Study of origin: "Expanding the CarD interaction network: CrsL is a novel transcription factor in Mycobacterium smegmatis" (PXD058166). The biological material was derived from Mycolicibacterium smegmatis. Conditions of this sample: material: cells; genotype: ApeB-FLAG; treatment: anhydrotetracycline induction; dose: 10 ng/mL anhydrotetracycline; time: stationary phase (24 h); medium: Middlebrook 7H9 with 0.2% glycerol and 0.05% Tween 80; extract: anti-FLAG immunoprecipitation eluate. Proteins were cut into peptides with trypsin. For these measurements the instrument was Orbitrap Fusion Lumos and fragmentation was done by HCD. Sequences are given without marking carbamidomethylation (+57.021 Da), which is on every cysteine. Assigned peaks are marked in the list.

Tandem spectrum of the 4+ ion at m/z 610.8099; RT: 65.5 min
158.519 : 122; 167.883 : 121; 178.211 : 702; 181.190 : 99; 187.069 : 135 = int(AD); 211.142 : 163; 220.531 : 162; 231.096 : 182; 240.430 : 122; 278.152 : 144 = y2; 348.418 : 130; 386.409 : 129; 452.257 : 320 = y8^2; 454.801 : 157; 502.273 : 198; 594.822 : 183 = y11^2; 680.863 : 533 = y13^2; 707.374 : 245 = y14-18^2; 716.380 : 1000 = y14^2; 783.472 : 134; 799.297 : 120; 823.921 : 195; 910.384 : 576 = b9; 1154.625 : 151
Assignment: AHADTLGEDVATAVADVRDLAAMK (90%)
Theoretical neutral mass: 2439.2064 Da
Intensity explained: 52%
Backbone bonds with an ion: 6 of 23
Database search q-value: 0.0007
Protein match: Short-chain dehydrogenase/reductase SDR (MSMEI_4090, I7FPA9)
Taxon: Mycolicibacterium smegmatis
Measured neutral mass: 2439.210 Da